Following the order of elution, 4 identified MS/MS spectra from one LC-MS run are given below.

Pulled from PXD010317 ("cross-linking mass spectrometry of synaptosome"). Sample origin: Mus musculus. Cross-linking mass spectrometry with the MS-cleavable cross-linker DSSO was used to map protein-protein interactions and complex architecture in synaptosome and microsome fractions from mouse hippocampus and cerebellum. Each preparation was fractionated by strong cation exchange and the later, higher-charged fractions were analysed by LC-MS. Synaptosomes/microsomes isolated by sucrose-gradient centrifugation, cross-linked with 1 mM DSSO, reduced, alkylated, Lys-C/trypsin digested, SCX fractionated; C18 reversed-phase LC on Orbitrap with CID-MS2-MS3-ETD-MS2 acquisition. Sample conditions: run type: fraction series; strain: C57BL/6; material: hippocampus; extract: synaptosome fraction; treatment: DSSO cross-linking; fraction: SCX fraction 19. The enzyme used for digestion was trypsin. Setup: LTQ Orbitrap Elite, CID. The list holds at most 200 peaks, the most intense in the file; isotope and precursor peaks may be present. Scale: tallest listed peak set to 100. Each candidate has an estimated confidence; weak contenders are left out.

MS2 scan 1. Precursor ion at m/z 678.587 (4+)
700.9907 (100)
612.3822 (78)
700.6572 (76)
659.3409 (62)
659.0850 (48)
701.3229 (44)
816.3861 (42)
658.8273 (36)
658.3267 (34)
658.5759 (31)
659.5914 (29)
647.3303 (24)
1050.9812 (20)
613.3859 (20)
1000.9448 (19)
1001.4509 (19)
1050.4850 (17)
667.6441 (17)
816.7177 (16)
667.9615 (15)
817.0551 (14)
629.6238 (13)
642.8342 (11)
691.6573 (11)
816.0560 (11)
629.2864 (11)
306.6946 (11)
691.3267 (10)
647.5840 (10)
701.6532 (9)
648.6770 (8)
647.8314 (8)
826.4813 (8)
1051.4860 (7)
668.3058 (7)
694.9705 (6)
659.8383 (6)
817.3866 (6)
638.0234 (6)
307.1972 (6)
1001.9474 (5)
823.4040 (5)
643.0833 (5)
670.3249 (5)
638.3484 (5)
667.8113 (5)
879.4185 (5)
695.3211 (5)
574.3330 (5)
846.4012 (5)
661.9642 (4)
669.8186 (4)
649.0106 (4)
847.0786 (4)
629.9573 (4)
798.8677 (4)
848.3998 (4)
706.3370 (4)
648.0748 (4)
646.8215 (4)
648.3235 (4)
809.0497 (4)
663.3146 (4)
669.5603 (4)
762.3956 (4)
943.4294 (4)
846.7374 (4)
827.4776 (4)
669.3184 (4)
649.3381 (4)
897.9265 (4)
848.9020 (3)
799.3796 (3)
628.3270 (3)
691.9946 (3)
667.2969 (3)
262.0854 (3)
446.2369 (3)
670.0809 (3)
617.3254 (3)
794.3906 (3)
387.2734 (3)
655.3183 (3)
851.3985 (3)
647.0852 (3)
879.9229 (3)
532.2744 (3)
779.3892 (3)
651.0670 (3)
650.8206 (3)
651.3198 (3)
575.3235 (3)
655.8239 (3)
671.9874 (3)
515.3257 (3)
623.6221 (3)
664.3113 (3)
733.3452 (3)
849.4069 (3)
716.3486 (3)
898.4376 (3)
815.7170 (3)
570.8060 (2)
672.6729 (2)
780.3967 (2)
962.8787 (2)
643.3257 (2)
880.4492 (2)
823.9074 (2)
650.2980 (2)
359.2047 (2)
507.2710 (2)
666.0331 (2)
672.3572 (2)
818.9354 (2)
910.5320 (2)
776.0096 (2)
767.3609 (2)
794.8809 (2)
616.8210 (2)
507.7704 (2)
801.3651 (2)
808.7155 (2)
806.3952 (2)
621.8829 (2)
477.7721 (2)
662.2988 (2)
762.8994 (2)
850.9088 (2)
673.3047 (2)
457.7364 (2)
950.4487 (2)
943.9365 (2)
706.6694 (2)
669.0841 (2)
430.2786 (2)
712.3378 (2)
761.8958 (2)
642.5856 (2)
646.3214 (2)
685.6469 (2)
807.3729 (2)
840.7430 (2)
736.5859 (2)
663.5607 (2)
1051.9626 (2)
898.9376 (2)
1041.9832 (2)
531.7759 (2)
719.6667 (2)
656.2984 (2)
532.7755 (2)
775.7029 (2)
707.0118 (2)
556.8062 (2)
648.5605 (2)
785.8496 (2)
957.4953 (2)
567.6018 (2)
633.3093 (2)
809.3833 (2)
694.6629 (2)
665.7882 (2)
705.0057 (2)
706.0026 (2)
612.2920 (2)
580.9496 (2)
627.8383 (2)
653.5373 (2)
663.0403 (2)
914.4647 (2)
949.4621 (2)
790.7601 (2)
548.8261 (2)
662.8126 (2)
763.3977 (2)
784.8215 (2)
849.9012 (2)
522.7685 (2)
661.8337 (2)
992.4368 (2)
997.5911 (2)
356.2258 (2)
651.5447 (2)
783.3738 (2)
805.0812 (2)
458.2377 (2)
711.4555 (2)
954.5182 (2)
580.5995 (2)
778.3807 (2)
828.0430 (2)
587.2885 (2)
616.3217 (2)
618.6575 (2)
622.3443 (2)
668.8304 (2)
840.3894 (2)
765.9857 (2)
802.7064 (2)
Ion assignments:
306.6946,y5^2
307.1972,y5^2 isotope
356.2258,y6^2
387.2734,y3
477.7721,y8^2
515.3257,y4
567.6018,b15^3
612.3822,y5
613.3859,y5 isotope
629.2864,b17^3
629.6238,b17^3 isotope
629.9573,b17^3 2nd isotope
650.2980,b11^2
667.6441,b18^3
700.6572,b19^3
700.9907,b19^3 isotope
701.3229,b19^3 2nd isotope
701.6532,b19^3 3rd isotope
711.4555,y6
775.7029,b21^3
798.8677,b14-NH3^2
807.3729,b14^2
808.7155,b22^3
809.0497,b22^3 isotope
809.3833,b22^3 2nd isotope
826.4813,y7
827.4776,y7 isotope
846.4012,b23^3
846.7374,b23^3 isotope
847.0786,b23^3 2nd isotope
850.9088,b15^2
879.4185,b16^2
879.9229,b16^2 isotope
943.4294,b17^2
943.9365,b17^2 isotope
954.5182,y8
992.4368,b18-NH3^2
1000.9448,b18^2
1001.4509,b18^2 isotope
1001.9474,b18^2 2nd isotope
1041.9832,b19-NH3^2
1050.4850,b19^2
1050.9812,b19^2 isotope
1051.4860,b19^2 2nd isotope
Rank 1: QRVFGC(+57.02)DLGEHLSNSGQDVPQVLR - very likely
Matched intensity: 41% | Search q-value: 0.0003 | Species: Mus musculus

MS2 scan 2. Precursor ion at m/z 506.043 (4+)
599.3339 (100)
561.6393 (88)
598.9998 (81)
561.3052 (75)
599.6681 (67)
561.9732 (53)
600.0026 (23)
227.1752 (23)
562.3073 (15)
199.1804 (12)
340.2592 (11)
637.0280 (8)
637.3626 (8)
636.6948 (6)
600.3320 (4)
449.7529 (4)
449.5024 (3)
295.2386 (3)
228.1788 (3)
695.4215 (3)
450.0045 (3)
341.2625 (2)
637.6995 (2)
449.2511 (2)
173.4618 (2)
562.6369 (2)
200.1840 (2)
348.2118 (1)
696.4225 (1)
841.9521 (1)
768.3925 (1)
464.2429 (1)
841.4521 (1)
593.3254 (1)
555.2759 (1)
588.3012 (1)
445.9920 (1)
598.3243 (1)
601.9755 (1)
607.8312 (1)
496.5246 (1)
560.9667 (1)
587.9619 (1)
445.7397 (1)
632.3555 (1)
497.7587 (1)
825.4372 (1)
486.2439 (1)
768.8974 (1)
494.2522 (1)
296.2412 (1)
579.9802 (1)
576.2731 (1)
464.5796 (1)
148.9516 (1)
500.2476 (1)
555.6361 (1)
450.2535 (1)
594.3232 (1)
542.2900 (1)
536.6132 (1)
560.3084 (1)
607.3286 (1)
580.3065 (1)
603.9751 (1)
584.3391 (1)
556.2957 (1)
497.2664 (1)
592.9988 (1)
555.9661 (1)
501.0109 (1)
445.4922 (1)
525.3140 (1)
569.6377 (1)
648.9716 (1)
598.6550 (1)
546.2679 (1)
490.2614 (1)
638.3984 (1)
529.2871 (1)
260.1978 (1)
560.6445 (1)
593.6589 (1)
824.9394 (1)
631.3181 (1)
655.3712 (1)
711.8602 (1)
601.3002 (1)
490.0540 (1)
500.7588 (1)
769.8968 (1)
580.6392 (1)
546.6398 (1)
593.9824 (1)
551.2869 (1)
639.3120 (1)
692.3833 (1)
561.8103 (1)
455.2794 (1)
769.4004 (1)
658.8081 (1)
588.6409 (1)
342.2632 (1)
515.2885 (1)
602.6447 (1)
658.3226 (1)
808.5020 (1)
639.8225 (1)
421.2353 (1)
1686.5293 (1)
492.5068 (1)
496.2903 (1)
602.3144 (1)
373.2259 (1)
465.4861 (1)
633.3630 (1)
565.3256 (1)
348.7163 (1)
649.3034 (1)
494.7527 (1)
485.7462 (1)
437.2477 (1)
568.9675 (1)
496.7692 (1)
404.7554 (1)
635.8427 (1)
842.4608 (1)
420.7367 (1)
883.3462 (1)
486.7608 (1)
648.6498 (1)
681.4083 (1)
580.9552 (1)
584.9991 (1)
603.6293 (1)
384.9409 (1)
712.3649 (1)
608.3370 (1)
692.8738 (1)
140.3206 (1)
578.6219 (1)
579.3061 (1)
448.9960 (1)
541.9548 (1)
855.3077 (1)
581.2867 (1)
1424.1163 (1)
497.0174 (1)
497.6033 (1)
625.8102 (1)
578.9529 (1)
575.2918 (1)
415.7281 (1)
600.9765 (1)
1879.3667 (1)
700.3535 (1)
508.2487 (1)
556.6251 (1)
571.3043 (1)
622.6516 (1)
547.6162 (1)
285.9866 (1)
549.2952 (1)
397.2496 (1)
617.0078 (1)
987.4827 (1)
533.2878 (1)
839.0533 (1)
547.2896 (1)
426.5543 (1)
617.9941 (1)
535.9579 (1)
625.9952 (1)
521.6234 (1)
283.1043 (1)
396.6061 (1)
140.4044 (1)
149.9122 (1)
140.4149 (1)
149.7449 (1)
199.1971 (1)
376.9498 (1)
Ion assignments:
199.1804,a2
200.1840,a2 isotope
227.1752,b2
228.1788,b2 isotope
260.1978,y2
340.2592,b3
341.2625,b3 isotope
342.2632,b3 2nd isotope
348.2118,y6^2
348.7163,y6^2 isotope
404.7554,y7^2
449.5024,y15^4
449.7529,y15^4 isotope
450.0045,y15^4 2nd isotope
450.2535,y15^4 3rd isotope
455.2794,y8^2
496.2903,int(IPER)
525.3140,y4
561.3052,y14^3
561.6393,y14^3 isotope
561.9732,y14^3 2nd isotope
562.3073,y14^3 3rd isotope
598.3243,b10-H2O^2
598.9998,y15^3
599.3339,y15^3 isotope
599.6681,y15^3 2nd isotope
600.0026,y15^3 3rd isotope
607.3286,b10^2
607.8312,b10^2 isotope
608.3370,b10^2 2nd isotope
636.6948,y16^3
637.0280,y16^3 isotope
637.3626,y16^3 2nd isotope
637.6995,y16^3 3rd isotope
638.3984,y5
692.3833,b12^2
695.4215,y6
696.4225,y6 isotope
808.5020,y7
841.4521,y14^2
841.9521,y14^2 isotope
842.4608,y14^2 2nd isotope
Rank 1: LLIPERFNETIGLQHIK - very likely
Matched intensity: 89% | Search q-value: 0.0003 | Species: Mus musculus

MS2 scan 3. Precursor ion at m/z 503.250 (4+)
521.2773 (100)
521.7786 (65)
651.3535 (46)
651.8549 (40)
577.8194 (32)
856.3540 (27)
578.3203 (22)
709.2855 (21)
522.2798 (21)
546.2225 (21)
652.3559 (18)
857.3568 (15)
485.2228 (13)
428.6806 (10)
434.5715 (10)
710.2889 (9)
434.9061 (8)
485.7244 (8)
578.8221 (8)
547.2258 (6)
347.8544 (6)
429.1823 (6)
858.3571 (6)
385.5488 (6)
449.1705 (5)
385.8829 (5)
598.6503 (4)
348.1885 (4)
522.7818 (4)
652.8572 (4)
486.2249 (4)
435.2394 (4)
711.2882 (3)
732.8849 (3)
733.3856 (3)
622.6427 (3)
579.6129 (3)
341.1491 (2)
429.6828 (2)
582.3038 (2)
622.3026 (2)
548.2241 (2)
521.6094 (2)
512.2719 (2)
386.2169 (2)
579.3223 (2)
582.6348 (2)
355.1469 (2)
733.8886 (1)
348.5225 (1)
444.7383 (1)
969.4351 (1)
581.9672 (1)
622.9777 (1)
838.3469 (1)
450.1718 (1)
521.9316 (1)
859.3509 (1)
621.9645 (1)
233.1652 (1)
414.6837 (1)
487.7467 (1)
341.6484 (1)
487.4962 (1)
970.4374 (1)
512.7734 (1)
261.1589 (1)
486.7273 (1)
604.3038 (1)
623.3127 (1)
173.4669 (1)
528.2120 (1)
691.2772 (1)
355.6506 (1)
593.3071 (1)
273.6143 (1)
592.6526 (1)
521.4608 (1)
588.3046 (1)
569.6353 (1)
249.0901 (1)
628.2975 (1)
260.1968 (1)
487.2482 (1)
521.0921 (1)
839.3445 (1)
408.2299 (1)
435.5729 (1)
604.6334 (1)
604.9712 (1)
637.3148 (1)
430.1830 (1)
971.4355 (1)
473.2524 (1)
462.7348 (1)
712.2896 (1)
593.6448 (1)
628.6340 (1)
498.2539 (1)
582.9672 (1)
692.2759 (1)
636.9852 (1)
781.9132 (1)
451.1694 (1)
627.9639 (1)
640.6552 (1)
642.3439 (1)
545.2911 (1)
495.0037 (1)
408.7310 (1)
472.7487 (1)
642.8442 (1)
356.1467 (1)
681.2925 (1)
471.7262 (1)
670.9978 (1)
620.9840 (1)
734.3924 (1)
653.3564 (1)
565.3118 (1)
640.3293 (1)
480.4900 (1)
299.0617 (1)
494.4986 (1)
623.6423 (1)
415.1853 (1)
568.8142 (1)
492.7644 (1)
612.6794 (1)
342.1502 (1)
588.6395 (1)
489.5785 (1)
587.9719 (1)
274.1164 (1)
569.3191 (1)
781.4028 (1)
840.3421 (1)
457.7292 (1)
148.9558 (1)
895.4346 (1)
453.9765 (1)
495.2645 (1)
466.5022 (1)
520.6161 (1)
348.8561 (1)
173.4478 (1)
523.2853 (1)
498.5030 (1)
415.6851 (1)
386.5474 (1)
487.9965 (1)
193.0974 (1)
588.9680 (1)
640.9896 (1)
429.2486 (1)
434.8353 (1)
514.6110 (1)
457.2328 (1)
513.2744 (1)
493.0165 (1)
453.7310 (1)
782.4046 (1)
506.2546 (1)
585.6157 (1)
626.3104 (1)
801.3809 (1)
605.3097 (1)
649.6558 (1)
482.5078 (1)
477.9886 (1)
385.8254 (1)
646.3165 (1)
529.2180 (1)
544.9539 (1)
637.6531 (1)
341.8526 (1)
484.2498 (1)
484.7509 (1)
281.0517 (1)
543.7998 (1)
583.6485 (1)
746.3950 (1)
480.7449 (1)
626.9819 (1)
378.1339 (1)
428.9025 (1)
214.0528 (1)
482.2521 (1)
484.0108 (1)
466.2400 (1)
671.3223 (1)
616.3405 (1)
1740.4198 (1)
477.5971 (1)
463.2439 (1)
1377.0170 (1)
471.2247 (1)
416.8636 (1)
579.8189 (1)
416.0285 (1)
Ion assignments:
233.1652,int(FL-CO)
249.0901,b2
261.1589,int(FL)
347.8544,y8^3
348.1885,y8^3 isotope
348.5225,y8^3 2nd isotope
348.8561,y8^3 3rd isotope
378.1339,b3
385.5488,y9^3
385.8829,y9^3 isotope
386.2169,y9^3 2nd isotope
386.5474,y9^3 3rd isotope
408.2299,y6^2
408.7310,y6^2 isotope
434.5715,y10^3
434.9061,y10^3 isotope
435.2394,y10^3 2nd isotope
435.5729,y10^3 3rd isotope
449.1705,b4
450.1718,b4 isotope
472.7487,y7^2
477.9886,y15^4
487.2482,parent-CH4SO^4
487.4962,parent-CH4SO^4 isotope
487.7467,parent-CH4SO^4 2nd isotope
487.9965,parent-CH4SO^4 3rd isotope
512.2719,y8-H2O^2
512.7734,y8-H2O^2 isotope
513.2744,y8-H2O^2 2nd isotope
521.2773,y8^2
521.7786,y8^2 isotope
522.2798,y8^2 2nd isotope
522.7818,y8^2 3rd isotope
528.2120,b5-H2O
529.2180,b5-H2O isotope
544.9539,y13^3
545.2911,y13^3 isotope
546.2225,b5
547.2258,b5 isotope
548.2241,b5 2nd isotope
565.3118,y4
568.8142,y9-H2O^2
569.3191,y9-H2O^2 isotope
577.8194,y9^2
578.3203,y9^2 isotope
578.8221,y9^2 2nd isotope
579.3223,y9^2 3rd isotope
587.9719,y14^3
621.9645,b15^3
622.3026,b15^3 isotope
622.6427,b15^3 2nd isotope
622.9777,b15^3 3rd isotope
636.9852,y15^3
637.3148,y15^3 isotope
637.6531,y15^3 2nd isotope
642.3439,y10-H2O^2
642.8442,y10-H2O^2 isotope
651.3535,y10^2
651.8549,y10^2 isotope
652.3559,y10^2 2nd isotope
652.8572,y10^2 3rd isotope
681.2925,a6
691.2772,b6-H2O
692.2759,b6-H2O isotope
709.2855,b6
710.2889,b6 isotope
711.2882,b6 2nd isotope
712.2896,b6 3rd isotope
732.8849,y11^2
733.3856,y11^2 isotope
733.8886,y11^2 2nd isotope
734.3924,y11^2 3rd isotope
838.3469,b7-H2O
839.3445,b7-H2O isotope
840.3421,b7-H2O 2nd isotope
856.3540,b7
857.3568,b7 isotope
858.3571,b7 2nd isotope
969.4351,b8
970.4374,b8 isotope
971.4355,b8 2nd isotope
Rank 1: TM(+15.99)EAPYFLPEHIFRDK - very likely
Matched intensity: 85% | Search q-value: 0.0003 | Species: Mus musculus

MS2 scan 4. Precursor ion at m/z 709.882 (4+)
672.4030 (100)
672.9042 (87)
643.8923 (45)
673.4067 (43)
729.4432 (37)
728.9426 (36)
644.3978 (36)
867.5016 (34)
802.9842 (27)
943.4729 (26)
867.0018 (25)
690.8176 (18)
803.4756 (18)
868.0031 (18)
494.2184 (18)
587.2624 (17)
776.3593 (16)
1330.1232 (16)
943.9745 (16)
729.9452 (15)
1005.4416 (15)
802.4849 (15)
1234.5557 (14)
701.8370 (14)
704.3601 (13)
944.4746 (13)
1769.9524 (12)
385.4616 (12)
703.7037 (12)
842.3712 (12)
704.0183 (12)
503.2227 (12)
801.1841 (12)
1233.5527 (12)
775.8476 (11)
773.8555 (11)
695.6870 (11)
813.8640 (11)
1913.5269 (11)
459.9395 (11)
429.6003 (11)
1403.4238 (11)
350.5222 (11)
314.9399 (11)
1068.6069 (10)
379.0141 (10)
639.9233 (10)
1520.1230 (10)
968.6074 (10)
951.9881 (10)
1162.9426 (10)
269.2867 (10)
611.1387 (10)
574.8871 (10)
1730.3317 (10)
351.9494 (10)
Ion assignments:
429.6003,y12^3
494.2184,b9-H2O^2
503.2227,b9^2
587.2624,b5
643.8923,y12^2
644.3978,y12^2 isotope
672.4030,y13^2
672.9042,y13^2 isotope
673.4067,y13^2 2nd isotope
690.8176,b12^2
728.9426,y14^2
729.4432,y14^2 isotope
729.9452,y14^2 2nd isotope
802.4849,y15^2
802.9842,y15^2 isotope
842.3712,b8
867.0018,y16^2
867.5016,y16^2 isotope
868.0031,y16^2 2nd isotope
1005.4416,b9
1068.6069,y20-NH3^2
1233.5527,b11
1234.5557,b11 isotope
Rank 1: (-17.03)-QRGDFPGTYVEFLGPVALARPGPRPR - very likely
Matched intensity: 62% | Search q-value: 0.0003 | Species: Mus musculus